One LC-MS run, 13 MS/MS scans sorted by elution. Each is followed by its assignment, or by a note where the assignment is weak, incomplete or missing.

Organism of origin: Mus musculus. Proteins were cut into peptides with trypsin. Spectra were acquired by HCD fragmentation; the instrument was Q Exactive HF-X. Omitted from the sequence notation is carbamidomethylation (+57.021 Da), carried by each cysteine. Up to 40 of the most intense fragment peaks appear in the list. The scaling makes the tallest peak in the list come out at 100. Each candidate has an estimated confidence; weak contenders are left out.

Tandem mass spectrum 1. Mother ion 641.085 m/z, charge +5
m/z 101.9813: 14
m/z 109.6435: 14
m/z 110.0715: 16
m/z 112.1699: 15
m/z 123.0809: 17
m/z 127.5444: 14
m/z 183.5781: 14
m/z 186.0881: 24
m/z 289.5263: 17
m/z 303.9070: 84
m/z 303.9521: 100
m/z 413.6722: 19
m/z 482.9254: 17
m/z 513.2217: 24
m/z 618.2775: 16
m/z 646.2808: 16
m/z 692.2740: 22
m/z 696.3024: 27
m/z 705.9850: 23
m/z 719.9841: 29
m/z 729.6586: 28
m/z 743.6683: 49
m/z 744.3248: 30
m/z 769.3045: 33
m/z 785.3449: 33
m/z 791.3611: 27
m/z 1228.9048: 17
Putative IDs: unknown

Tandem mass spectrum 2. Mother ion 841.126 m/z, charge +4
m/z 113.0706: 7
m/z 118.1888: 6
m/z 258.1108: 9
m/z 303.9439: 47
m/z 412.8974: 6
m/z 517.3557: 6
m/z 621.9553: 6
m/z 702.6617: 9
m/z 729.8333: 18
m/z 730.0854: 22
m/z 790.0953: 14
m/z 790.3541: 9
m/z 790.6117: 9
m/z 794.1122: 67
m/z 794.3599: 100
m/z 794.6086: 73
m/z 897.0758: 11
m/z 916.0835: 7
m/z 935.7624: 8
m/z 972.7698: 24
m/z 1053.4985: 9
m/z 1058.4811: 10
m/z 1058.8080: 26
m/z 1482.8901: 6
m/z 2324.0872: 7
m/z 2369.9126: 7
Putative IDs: no confident match

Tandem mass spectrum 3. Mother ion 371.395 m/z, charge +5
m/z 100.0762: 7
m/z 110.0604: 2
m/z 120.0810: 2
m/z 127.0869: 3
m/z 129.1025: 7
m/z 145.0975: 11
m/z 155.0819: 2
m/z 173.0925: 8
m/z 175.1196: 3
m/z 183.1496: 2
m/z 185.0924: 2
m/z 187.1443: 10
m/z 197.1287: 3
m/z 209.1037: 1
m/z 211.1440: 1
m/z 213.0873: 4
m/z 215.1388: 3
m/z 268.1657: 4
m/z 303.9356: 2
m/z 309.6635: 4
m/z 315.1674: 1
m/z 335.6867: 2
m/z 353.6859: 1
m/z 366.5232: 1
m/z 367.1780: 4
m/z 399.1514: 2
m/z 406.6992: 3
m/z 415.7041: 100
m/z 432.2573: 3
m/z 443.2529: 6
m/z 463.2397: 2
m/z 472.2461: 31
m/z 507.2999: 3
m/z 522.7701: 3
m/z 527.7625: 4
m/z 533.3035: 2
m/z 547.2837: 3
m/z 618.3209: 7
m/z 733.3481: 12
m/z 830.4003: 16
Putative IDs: no reliable match

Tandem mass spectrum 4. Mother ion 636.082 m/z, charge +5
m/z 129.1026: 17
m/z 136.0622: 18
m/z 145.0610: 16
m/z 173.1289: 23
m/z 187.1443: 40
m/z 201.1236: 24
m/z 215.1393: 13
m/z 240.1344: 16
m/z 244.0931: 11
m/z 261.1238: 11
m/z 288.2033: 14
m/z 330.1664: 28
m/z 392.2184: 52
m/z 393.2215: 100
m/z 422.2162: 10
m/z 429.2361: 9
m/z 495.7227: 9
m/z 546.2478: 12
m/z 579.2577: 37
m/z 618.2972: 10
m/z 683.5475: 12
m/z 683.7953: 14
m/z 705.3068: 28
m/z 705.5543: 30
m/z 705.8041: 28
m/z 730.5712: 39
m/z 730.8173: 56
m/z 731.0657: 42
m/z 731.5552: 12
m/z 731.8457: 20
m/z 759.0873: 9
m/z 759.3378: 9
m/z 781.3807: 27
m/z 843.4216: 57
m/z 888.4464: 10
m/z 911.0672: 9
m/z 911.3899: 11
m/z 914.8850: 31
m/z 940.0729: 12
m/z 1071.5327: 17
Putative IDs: no peptide assigned

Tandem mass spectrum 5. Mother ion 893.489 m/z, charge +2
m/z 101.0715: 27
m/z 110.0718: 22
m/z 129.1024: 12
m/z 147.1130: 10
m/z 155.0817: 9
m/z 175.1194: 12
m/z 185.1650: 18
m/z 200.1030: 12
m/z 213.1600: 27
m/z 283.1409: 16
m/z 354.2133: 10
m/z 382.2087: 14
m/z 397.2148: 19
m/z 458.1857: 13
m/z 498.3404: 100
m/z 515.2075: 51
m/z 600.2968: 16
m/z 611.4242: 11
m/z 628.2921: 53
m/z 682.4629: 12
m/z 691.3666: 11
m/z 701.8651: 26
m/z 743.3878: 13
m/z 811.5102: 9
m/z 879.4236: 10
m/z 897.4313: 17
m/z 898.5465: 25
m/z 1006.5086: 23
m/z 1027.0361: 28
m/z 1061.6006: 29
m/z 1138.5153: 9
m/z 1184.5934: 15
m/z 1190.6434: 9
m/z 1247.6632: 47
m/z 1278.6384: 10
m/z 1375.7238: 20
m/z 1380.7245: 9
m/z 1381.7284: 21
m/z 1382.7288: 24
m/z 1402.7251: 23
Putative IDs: no confident match

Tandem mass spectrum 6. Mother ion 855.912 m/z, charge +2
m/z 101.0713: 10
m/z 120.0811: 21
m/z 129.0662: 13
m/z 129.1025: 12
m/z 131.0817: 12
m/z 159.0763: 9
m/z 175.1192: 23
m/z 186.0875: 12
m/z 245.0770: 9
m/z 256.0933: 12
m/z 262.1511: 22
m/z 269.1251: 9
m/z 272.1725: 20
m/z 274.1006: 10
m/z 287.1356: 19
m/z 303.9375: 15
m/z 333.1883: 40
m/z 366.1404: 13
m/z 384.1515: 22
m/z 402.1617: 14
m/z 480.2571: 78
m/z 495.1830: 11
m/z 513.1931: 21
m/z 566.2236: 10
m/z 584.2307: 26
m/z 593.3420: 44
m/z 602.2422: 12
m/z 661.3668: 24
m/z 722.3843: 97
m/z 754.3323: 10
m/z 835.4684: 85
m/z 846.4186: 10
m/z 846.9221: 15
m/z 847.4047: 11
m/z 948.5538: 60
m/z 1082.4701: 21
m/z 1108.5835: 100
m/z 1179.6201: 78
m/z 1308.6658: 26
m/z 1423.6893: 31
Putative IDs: {"GAGTDEACLIEIFASR with an M+1 precursor": "90%"}
Modified residues: only the fixed ones
Bond coverage: 14 of 15
Labelled peaks:
- a2, 101.0713
- imm F, 120.0811
- b2, 129.0662
- int. GT-CO, 131.0817
- int. GT, 159.0763
- y1, 175.1192
- b3, 186.0875
- int. DE, 245.0770
- y2, 262.1511
- b4-H2O, 269.1251
- b4, 287.1356
- y3, 333.1883
- b5-H2O, 384.1515
- b5, 402.1617
- y4, 480.2571
- b6-H2O, 513.1931
- b7-H2O, 584.2307
- y5, 593.3420
- b7, 602.2422
- y6, 722.3843
- y7, 835.4684
- y8, 948.5538
- y9, 1108.5835
- y10, 1179.6201
- y11, 1308.6658
- y12, 1423.6893

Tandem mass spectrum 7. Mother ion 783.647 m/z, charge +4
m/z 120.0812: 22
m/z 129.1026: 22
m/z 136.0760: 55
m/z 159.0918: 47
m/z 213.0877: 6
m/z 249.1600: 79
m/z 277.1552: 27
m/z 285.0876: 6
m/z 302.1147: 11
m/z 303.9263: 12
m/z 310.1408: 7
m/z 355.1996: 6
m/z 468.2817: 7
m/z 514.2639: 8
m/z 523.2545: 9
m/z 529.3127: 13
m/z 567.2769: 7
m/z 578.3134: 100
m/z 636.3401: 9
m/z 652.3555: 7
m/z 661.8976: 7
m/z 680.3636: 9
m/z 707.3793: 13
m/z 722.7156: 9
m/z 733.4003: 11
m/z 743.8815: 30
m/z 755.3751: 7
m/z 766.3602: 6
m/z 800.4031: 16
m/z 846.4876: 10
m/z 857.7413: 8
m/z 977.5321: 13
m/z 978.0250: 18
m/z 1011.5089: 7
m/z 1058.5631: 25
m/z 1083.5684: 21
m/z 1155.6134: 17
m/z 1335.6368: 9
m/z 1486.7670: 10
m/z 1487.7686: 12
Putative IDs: none found

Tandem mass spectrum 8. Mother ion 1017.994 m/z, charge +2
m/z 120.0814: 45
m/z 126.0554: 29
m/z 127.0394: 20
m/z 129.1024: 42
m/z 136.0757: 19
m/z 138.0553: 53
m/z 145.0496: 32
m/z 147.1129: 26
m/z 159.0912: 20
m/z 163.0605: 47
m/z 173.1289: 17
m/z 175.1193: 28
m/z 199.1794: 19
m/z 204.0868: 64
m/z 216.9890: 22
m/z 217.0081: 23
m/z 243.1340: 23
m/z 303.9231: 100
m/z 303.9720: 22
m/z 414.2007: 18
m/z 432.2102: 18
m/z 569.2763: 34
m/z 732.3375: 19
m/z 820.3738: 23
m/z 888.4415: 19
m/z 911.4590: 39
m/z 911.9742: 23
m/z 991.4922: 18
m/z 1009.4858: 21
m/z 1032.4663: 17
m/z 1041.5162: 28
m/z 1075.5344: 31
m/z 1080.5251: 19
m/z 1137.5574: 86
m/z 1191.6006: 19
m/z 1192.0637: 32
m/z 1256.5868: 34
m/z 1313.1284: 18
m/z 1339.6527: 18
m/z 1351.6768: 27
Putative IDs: none found

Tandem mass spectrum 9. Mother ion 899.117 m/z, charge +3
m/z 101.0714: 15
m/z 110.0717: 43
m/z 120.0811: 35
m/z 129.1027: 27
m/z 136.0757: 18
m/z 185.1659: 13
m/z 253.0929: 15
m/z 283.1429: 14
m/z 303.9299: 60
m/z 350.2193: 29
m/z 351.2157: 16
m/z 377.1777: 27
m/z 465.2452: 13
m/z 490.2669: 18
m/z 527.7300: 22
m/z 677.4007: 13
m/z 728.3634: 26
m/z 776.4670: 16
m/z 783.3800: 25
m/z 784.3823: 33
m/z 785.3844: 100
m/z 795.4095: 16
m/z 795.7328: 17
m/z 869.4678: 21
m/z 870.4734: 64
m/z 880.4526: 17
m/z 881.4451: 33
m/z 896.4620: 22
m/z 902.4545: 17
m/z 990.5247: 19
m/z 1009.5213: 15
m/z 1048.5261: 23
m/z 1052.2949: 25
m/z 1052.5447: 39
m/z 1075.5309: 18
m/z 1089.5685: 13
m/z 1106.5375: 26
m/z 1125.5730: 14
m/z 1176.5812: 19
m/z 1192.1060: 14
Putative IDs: {"SADFVVEAIGDDVGTLGFSVEGPSQAK": "55%"}
Labelled peaks:
- imm Q, 101.0714
- imm F, 120.0811
- y1-H2O, 129.1027
- y9, 902.4545
- y11, 1106.5375

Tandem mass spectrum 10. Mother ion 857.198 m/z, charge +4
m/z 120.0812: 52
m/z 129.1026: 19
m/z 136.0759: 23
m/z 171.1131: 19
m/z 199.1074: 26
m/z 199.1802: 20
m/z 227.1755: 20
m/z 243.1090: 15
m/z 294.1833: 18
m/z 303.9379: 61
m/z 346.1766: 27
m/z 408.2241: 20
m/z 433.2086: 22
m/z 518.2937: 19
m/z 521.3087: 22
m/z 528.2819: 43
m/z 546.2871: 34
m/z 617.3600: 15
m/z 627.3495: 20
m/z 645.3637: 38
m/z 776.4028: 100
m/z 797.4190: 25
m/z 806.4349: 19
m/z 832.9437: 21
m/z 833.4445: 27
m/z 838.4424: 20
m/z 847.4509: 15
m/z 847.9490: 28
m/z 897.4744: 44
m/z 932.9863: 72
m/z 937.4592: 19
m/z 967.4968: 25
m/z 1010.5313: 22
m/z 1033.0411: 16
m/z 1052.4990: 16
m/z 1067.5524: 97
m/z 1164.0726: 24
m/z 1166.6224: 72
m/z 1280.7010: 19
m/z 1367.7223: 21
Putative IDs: unknown
Part of the spectrum fits: TPFSLVGNVFELNFK, 2+, precursor 856.46. Ions: b2 199.1074, y2 294.1833, b3 346.1766, y3 408.2241, b4 433.2086, y4 521.3087, b6 645.3637, y6 797.4190, y8 1010.5313, y9 1067.5524, y10 1166.6224

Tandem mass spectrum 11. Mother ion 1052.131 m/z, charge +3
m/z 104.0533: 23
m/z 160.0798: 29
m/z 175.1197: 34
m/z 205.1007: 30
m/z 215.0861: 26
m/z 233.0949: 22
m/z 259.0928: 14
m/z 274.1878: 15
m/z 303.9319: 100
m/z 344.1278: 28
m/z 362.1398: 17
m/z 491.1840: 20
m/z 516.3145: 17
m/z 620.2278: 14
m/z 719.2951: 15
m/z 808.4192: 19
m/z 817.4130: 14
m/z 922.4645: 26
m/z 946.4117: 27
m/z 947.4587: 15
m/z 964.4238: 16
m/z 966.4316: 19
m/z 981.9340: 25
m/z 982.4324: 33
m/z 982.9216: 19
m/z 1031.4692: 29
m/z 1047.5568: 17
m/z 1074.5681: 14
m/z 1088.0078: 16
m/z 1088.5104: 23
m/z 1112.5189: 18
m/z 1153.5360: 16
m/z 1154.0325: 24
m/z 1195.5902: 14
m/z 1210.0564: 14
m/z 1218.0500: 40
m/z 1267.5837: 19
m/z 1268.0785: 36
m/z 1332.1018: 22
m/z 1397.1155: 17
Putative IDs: not identified

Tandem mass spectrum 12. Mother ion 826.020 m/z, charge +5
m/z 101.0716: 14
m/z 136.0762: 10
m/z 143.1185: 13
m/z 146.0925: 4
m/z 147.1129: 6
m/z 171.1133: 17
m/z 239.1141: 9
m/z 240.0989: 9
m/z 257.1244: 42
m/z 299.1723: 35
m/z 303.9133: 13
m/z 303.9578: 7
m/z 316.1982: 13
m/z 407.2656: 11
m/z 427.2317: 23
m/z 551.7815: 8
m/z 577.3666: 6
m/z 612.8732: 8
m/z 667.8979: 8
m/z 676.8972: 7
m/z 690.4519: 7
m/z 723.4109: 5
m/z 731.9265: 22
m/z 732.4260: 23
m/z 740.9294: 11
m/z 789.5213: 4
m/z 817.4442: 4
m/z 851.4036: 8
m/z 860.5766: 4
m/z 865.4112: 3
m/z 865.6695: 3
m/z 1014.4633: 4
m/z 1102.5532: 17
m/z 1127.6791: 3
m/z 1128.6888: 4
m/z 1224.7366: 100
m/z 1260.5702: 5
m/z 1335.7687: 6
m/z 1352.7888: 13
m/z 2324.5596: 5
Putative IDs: no confident match

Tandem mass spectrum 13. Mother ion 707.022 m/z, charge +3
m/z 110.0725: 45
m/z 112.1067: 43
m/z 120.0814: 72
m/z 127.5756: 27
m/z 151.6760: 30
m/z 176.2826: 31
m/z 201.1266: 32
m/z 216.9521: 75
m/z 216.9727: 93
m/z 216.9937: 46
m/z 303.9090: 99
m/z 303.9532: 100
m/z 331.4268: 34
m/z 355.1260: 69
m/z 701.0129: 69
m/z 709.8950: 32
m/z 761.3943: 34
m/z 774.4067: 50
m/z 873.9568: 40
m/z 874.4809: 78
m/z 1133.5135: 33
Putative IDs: not identified